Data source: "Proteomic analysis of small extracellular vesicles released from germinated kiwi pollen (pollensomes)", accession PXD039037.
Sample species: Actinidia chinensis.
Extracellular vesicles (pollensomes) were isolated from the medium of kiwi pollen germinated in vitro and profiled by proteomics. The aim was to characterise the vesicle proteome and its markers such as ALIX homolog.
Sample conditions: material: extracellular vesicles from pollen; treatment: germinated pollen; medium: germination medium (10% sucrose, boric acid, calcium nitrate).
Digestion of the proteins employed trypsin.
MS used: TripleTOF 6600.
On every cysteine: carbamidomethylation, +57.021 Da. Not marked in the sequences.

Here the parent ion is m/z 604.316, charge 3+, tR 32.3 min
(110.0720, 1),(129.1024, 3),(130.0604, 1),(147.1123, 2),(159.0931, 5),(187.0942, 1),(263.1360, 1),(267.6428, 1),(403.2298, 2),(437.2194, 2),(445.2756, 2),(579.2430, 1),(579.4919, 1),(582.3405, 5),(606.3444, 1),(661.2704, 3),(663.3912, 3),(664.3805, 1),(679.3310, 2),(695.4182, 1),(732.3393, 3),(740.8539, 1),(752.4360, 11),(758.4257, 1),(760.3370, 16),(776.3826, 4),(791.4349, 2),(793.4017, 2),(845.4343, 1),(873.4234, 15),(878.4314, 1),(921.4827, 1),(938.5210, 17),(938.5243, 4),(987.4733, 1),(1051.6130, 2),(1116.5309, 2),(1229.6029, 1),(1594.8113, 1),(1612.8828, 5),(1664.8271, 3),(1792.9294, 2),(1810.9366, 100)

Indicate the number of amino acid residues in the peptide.
It has 17 residues.

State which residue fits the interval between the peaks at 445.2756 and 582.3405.
The residue matching the gap of 137.0649 is histidine (H), residue mass 137.0589.

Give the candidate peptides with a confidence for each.
1) [Gln->pyro-Glu]-QSPGGHNVIWGLHNALK: 0.99

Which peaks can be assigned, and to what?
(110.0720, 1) [imm H],(129.1024, 3) [y(1)-H2O],(130.0604, 1) [?],(147.1123, 2) [y(1)],(159.0931, 5) [imm W],(187.0942, 1) [?],(263.1360, 1) [?],(267.6428, 1) [?],(403.2298, 2) [?],(437.2194, 2) [b(9)++],(445.2756, 2) [y(4)],(579.2430, 1) [?],(579.4919, 1) [?],(582.3405, 5) [y(5)],(606.3444, 1) [?],(661.2704, 3) [b(7)],(663.3912, 3) [?],(664.3805, 1) [?],(679.3310, 2) [?],(695.4182, 1) [y(6)],(732.3393, 3) [b(14)-NH3++],(740.8539, 1) [b(14)++],(752.4360, 11) [y(7)],(758.4257, 1) [y(14)++],(760.3370, 16) [b(8)],(776.3826, 4) [b(15)++],(791.4349, 2) [?],(793.4017, 2) [?],(845.4343, 1) [?],(873.4234, 15) [b(9)],(878.4314, 1) [?],(921.4827, 1) [y(8)-NH3],(938.5210, 17) [y(8)],(938.5243, 4) [?],(987.4733, 1) [?],(1051.6130, 2) [y(9)],(1116.5309, 2) [b(11)],(1229.6029, 1) [b(12)],(1594.8113, 1) [?],(1612.8828, 5) [y(15)],(1664.8271, 3) [b(16)],(1792.9294, 2) [?],(1810.9366, 100) [parent]

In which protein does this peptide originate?
Pyrophosphate--fructose 6-phosphate 1-phosphotransferase subunit alpha (PFP-ALPHA, A0A2R6RM90), residues 97 to 113.

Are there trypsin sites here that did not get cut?
No missed cleavages.

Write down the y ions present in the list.
y1, y4, y5, y6, y7, y8, y9, y14 and y15.